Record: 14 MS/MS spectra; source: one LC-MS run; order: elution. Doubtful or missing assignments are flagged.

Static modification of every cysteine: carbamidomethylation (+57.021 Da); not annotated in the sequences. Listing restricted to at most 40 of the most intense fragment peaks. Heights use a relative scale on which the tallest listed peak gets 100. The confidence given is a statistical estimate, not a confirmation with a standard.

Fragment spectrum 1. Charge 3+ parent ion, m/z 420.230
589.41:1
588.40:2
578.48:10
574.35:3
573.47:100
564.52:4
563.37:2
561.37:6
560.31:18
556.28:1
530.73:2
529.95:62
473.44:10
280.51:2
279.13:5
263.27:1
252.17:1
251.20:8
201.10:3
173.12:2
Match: ISLNENRDAVK, probability 0.90
Assigned peaks: 201.10 b2 | 279.13 b5 2+ | 473.44 y8 2+ | 529.95 y9 2+ | 564.52 y10-H2O 2+ | 573.47 y10 2+ | 588.40 y5

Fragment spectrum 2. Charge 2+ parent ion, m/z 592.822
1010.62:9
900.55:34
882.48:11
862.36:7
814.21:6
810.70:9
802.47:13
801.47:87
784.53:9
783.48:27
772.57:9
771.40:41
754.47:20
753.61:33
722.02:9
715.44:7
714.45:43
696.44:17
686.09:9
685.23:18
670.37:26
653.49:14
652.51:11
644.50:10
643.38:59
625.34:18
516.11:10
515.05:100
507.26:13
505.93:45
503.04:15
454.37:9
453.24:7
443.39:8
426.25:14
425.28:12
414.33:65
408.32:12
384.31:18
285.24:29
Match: GVQVSAQTPAAR, probability 0.99
Assigned peaks: 285.24 b3 | 384.31 b4 | 414.33 y4 | 443.39 a5 | 453.24 b5-H2O | 454.37 b5-NH3 | 515.05 y10 2+ | 643.38 y6 | 644.50 y6 isotope | 670.37 b7 | 696.44 y7-H2O | 714.45 y7 | 715.44 y7 isotope | 771.40 b8 | 772.57 b8 isotope | 783.48 y8-H2O | 784.53 y8-H2O isotope | 801.47 y8 | 802.47 y8 isotope | 900.55 y9 | 1010.62 b11

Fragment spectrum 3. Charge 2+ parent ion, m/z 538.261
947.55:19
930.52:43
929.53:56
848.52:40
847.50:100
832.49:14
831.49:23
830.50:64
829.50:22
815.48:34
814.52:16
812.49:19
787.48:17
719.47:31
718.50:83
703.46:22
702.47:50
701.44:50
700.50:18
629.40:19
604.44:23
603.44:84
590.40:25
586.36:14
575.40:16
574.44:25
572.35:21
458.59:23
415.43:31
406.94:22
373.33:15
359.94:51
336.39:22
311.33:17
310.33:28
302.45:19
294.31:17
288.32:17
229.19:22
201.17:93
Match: DIEDRWNK, probability 0.99
Assigned peaks: 201.17 a2 | 229.19 b2 | 302.45 y4 2+ | 359.94 y5 2+ | 586.36 y4-NH3 | 603.44 y4 | 604.44 y4 isotope | 629.40 b5 | 700.50 y5-H2O | 718.50 y5 | 719.47 y5 isotope | 787.48 a6 | 815.48 b6 | 829.50 y6-H2O | 847.50 y6 | 848.52 y6 isotope | 929.53 b7

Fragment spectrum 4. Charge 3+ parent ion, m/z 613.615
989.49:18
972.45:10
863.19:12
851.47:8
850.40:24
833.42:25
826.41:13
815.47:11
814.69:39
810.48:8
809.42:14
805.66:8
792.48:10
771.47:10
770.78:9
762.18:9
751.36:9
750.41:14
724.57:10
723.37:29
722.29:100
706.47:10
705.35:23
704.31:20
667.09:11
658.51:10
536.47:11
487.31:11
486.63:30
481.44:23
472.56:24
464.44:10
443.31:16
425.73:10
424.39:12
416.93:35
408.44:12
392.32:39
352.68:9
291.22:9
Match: NPSVHSFGYQQSDTSGK, probability 0.99
Assigned peaks: 291.22 y3 | 392.32 y4 | 416.93 y8-H2O 2+ | 425.73 y8 2+ | 667.09 b12 2+ | 704.31 y7-H2O | 705.35 y7-NH3 | 706.47 y7-NH3 isotope | 722.29 y7 | 723.37 y7 isotope | 770.78 y14 2+ | 809.42 b15-H2O 2+ or b8-NH3 | 814.69 y15 2+ | 826.41 b8 | 833.42 y8-NH3 | 850.40 y8 | 851.47 y8 isotope | 863.19 y16 2+ | 989.49 b9

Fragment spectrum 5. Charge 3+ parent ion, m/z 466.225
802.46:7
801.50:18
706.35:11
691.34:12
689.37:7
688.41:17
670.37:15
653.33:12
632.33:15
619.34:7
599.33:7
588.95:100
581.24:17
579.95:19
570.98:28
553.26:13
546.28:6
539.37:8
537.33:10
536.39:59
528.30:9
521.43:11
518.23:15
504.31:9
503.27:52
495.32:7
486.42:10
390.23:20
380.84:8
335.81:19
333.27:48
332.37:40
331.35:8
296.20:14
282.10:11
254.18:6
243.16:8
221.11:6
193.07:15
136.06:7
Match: GYVHYASTQGWK, probability 0.99
Assigned peaks: 136.06 imm Y | 193.07 a2 | 221.11 b2 | 333.27 y2 | 390.23 y3 | 495.32 b9-H2O 2+ | 518.23 y4 | 539.37 y9 2+ | 579.95 y10-H2O 2+ | 588.95 y10 2+ | 619.34 y5 | 670.37 y11 2+ | 691.34 b6 | 706.35 y6

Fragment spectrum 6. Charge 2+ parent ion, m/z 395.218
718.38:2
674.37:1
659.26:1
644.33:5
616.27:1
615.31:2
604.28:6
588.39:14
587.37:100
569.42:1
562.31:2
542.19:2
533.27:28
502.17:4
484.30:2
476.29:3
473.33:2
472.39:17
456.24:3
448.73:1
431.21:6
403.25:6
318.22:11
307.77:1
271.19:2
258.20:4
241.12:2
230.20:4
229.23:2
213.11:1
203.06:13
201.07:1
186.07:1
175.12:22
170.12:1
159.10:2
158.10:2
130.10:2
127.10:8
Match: AMDIALR, probability 0.50; or AMDIAIR, probability 0.50
These differ only by I and L, which have the same mass.
Assigned peaks for the first candidate: 158.10 y1-NH3 | 175.12 y1 or a2 | 203.06 b2 | 318.22 b3 | 403.25 a4 | 431.21 b4 | 472.39 y4 | 473.33 y4 isotope | 502.17 b5 | 587.37 y5 | 588.39 y5 isotope

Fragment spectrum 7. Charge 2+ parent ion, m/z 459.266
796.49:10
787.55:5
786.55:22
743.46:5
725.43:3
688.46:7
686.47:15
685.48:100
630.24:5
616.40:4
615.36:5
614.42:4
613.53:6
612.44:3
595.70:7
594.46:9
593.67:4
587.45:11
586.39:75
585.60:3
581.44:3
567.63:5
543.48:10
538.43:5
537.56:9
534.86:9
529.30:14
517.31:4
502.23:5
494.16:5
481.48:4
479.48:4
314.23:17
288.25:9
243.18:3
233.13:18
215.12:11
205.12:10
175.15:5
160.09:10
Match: MTVGQIIR, probability 0.99
Assigned peaks: 175.15 y1 | 205.12 a2 | 215.12 b2-H2O | 233.13 b2 | 288.25 y2 | 314.23 b3-H2O | 517.31 b5 | 529.30 y4 | 586.39 y5 | 587.45 y5 isotope | 612.44 b6-H2O | 630.24 b6 | 685.48 y6 | 686.47 y6 isotope | 725.43 b7-H2O | 743.46 b7 | 786.55 y7 | 787.55 y7 isotope

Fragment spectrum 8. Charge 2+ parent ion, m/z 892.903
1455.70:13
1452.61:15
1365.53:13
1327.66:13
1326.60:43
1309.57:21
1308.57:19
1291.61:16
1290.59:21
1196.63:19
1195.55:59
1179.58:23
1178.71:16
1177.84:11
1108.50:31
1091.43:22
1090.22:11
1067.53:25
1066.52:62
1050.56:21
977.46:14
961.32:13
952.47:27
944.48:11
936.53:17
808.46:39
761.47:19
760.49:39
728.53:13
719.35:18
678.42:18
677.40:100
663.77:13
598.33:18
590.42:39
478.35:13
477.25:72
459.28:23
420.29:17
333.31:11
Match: SIEEM[Oxidation]ENQMSLGSSVK, probability 0.85; or SIEEMENQM[Oxidation]SLGSSVK, probability 0.10
The fragments leave the site open.
Assigned peaks for the first candidate: 333.31 y3 | 420.29 y4 | 459.28 b4 | 477.25 y5 | 478.35 y5 isotope | 590.42 y6 | 663.77 y12 2+ | 677.40 y7 | 678.42 y7 isotope | 719.35 y13-H2O 2+ | 728.53 y13 2+ | 808.46 y8 | 936.53 y9 | 977.46 b8 | 1050.56 y10 | 1091.43 b9-NH3 | 1108.50 b9 | 1179.58 y11 | 1195.55 b10 | 1196.63 b10 isotope | 1290.59 b11-H2O | 1291.61 b11-H2O isotope | 1308.57 b11 | 1309.57 y12-NH3 | 1326.60 y12 | 1327.66 y12 isotope | 1365.53 b12 | 1452.61 b13 | 1455.70 y13

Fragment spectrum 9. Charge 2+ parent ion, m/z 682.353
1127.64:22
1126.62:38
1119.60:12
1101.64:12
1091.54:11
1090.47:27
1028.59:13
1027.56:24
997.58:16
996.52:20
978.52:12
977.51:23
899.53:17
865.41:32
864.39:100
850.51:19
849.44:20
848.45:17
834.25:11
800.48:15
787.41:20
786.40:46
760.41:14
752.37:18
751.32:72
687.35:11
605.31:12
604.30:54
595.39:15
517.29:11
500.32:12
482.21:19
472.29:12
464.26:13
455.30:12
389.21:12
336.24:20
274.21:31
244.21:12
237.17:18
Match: LGSEILM[Oxidation]SQDVR, probability 0.90
Assigned peaks: 274.21 y2 | 389.21 y3 | 472.29 a5 | 482.21 b5-H2O | 500.32 b5 | 517.29 y4 | 595.39 b6-H2O | 604.30 y5 | 605.31 y5 isotope | 751.32 y6 | 752.37 y6 isotope | 760.41 b7 | 864.39 y7 | 865.41 y7 isotope | 977.51 y8 | 978.52 y8 isotope | 1090.47 b10 | 1091.54 b10 isotope

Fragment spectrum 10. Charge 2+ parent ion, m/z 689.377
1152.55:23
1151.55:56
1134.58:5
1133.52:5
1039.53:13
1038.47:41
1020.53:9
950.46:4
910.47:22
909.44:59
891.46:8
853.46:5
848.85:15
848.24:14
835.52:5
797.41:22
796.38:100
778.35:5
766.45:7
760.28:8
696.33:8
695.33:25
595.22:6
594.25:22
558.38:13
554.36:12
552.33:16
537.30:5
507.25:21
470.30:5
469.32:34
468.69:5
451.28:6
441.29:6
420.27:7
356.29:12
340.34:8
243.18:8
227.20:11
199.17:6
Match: ILLELTTSSDSAK, probability 0.99
Assigned peaks: 199.17 a2 | 227.20 b2 | 340.34 b3 | 420.27 y4 | 441.29 a4 | 451.28 b4-H2O | 469.32 b4 | 470.30 b4 isotope | 507.25 y5 | 554.36 a5 | 594.25 y6 | 595.22 y6 isotope | 695.33 y7 | 696.33 y7 isotope | 766.45 b7-H2O | 778.35 y8-H2O | 796.38 y8 | 797.41 y8 isotope | 853.46 b8-H2O | 891.46 y9-H2O | 909.44 y9 | 910.47 y9 isotope | 1020.53 y10-H2O | 1038.47 y10 | 1039.53 y10 isotope | 1133.52 y11-H2O | 1151.55 y11 | 1152.55 y11 isotope

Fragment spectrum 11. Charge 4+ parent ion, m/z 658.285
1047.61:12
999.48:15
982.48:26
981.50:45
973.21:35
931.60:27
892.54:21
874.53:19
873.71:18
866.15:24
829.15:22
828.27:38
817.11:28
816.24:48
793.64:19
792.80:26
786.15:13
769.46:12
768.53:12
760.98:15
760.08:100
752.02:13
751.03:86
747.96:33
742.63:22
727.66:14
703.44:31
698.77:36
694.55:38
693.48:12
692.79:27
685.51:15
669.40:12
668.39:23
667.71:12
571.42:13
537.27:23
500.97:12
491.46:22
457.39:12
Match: DAGIHHM[Oxidation]YEM[Oxidation]STLIDDTMFNEK, probability 0.90
Assigned peaks: 537.27 y4 | 668.39 y5 | 669.40 y5 isotope | 694.55 b12-H2O 2+ | 703.44 b12 2+ | 747.96 b19 3+ | 751.03 b13-H2O 2+ | 760.08 b13 2+ | 769.46 y6 | 816.24 b14 2+ | 931.60 b16 2+ | 973.21 b17-H2O 2+ | 999.48 y8 | 1047.61 b18 2+

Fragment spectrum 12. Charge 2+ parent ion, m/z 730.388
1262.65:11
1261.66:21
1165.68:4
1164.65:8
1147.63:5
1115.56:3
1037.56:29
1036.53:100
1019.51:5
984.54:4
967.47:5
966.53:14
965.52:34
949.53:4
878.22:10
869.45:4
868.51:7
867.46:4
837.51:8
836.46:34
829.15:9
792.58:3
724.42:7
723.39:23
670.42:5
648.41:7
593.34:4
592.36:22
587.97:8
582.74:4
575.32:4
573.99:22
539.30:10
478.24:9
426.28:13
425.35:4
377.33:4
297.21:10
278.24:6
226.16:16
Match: VVPQAELMNTVMK, probability 0.99
Assigned peaks: 377.33 y3 | 478.24 y4 or b5-NH3 | 573.99 y10-H2O 2+ | 575.32 y5-NH3 | 582.74 y10 2+ | 592.36 y5 | 593.34 y5 isotope | 723.39 y6 | 724.42 y6 isotope | 836.46 y7 | 837.51 y7 isotope | 868.51 b8 | 869.45 b8 isotope | 965.52 y8 | 966.53 y8 isotope | 1019.51 y9-NH3 | 1036.53 y9 | 1037.56 y9 isotope | 1147.63 y10-NH3 | 1261.66 y11 | 1262.65 y11 isotope

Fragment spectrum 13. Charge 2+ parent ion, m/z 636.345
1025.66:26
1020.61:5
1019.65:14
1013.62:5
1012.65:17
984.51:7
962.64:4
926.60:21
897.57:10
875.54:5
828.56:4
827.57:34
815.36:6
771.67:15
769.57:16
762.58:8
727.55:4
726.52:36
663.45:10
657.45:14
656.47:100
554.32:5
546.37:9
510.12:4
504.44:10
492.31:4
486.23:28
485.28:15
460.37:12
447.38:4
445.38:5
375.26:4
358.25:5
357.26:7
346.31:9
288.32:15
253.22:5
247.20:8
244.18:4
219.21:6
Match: DHGSLVFIDLR, probability 0.90
Assigned peaks: 253.22 b2 | 288.32 y2 | 492.31 b5-H2O | 663.45 y5 | 762.58 y6 | 875.54 y7 | 962.64 y8 | 984.51 b9 | 1019.65 y9 | 1020.61 y9 isotope

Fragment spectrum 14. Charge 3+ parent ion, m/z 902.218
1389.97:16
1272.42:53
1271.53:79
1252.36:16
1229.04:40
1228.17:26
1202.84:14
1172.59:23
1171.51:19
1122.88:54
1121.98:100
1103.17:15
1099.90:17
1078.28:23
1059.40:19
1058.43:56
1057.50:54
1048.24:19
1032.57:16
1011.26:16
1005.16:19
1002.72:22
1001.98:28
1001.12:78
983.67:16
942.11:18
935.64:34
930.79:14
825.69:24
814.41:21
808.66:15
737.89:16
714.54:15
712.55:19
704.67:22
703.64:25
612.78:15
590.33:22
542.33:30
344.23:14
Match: unassigned

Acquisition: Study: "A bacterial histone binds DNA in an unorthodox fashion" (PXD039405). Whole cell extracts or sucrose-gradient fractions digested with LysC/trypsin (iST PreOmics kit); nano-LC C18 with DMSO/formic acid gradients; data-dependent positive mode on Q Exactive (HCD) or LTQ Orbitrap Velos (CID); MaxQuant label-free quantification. Sample details: organism: Bdellovibrio bacteriovorus; material: cells; extract: sucrose gradient top fraction (soluble cytosolic proteins); method: LTQ Orbitrap Velos, CID, 120 min stepped gradient. Proteins were proteolysed with trypsin. Dissociation method: CID. Expect fragment mass errors of up to 0.5 m/z.